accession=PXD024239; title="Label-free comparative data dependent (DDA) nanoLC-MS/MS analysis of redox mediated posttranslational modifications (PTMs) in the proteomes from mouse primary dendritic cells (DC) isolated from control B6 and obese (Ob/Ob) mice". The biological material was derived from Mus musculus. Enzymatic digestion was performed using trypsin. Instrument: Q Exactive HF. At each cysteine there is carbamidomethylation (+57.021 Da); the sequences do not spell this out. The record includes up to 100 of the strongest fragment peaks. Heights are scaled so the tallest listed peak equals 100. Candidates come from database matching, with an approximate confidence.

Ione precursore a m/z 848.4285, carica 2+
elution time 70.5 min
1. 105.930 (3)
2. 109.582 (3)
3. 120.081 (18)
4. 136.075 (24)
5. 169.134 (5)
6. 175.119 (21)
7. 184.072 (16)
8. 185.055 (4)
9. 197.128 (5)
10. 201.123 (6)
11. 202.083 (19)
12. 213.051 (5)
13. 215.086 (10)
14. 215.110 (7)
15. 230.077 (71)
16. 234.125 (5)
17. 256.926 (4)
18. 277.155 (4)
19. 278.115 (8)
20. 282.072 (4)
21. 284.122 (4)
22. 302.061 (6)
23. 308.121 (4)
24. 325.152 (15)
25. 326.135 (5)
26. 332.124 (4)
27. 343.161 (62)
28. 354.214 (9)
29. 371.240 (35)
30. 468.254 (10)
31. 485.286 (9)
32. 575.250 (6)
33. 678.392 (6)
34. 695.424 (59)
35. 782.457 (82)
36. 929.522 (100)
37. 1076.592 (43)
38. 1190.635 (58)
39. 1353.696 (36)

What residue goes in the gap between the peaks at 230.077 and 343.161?
The peaks are 113.084 apart, matching leucine or isoleucine (L/I) with residue mass 113.084.

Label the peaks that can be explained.
175.119 → y(1) +R
371.240 → y(3) +PV
485.286 → y(4) +N
695.424 → y(6) +PL
782.457 → y(7) +S
929.522 → y(8) +F
1076.592 → y(9) +F
1190.635 → y(10) +N
1353.696 → y(11) +Y
230.077 → b(2) +ND
343.161 → b(3) +I
354.214 → y(3)-NH3
468.254 → y(4)-NH3
678.392 → y(6)-NH3
213.051 → b(2)-NH3
325.152 → b(3)-H2O
326.135 → b(3)-NH3
202.083 → a(2)
169.134 → internal PV-CO
197.128 → internal PV
277.155 → internal IY
278.115 → internal YN
120.081 → imm. F
136.075 → imm. Y

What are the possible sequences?
NDIYNFFSPLNPVR (secure)